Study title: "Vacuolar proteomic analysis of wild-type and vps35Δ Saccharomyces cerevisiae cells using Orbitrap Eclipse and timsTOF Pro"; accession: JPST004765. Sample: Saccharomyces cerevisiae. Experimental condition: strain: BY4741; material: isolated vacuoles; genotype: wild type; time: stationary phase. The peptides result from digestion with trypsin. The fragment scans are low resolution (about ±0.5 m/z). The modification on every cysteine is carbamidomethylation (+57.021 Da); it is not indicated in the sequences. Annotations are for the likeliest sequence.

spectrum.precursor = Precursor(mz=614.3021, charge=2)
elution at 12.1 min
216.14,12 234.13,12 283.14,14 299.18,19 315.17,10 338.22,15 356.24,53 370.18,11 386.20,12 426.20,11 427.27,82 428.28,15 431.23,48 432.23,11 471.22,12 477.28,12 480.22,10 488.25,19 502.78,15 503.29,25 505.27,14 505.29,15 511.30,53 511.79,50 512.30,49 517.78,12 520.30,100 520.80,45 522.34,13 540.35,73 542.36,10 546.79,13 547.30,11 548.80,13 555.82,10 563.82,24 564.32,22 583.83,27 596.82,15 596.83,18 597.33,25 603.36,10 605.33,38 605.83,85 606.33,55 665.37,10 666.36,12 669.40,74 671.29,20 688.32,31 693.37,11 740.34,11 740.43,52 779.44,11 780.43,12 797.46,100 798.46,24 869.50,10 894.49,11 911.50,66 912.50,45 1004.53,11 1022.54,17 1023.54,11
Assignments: 520.30: y10++, 797.46: y8, 427.27: y4, 669.40: y6, 540.35: y5, 911.50: y9, 356.24: y3, 740.43: y7, 431.23: b4, 912.50: y9 isotope, 605.33: p-H2O++, 688.32: b7, 563.82: y11++, 798.46: y8 isotope, 671.29: b7-NH3, 299.18: b3-H2O, 488.25: b5, 1022.54: y10-NH3, 428.28: y4 isotope, 338.22: y3-H2O, 522.34: y5-H2O, 471.22: b5-NH3, 432.23: b4 isotope, 779.44: y8-H2O, 894.49: y9-NH3, 1023.54: y10-NH3 isotope
Potential peptides:
  TSQNGAEIAHSL 99%
Modifications: none | Elemental formula: C50H82N16O20 | Mass error: +0.4 ppm | Matched intensity: 56% | Bond coverage: 9 of 11 | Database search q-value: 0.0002 | From protein: Protein IVY1 (IVY1, Q04934) | Organism: Saccharomyces cerevisiae | Cleavage: one end was not made by the enzyme